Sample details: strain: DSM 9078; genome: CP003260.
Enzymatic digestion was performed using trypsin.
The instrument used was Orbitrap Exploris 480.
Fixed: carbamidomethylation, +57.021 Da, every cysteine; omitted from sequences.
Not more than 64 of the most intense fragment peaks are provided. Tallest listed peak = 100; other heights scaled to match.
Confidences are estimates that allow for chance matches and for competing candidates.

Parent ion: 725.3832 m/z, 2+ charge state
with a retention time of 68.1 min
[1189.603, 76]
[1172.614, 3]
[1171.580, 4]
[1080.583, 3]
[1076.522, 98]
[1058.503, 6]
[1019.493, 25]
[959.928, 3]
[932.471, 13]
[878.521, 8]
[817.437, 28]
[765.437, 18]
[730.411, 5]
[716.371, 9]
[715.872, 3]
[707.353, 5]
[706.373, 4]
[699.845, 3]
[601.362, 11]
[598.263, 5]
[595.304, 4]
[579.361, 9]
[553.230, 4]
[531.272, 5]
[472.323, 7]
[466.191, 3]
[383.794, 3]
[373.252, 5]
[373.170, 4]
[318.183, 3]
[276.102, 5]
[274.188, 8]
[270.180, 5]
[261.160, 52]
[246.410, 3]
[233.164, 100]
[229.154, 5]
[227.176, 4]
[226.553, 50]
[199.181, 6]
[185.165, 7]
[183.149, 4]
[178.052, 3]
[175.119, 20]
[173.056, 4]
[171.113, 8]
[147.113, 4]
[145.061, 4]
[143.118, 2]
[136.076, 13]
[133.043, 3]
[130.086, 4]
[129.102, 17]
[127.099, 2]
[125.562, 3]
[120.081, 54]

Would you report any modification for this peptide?
No modifications to list.

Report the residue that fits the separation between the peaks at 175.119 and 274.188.
The gap comes to 99.069. The residue that fits is valine (V), residue mass 99.068.

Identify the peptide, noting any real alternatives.
1) FIIGSDSEEVVVR 0.99

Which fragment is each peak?
imm. F 120.081; internal IG-CO 143.118; internal GS 145.061; internal IG 171.113; y1 175.119; internal II-CO 199.181; internal II 227.176; a2 233.164; b2 261.160; y2 274.188; internal IGSD 373.170; y3 373.252; y4 472.323; y11++ 595.304; y5 601.362; prec-H2O++ 716.371; y6 730.411; y7 817.437; y8 932.471; y9 1019.493; y10-H2O 1058.503; y10 1076.522; y11-H2O 1171.580; y11 1189.603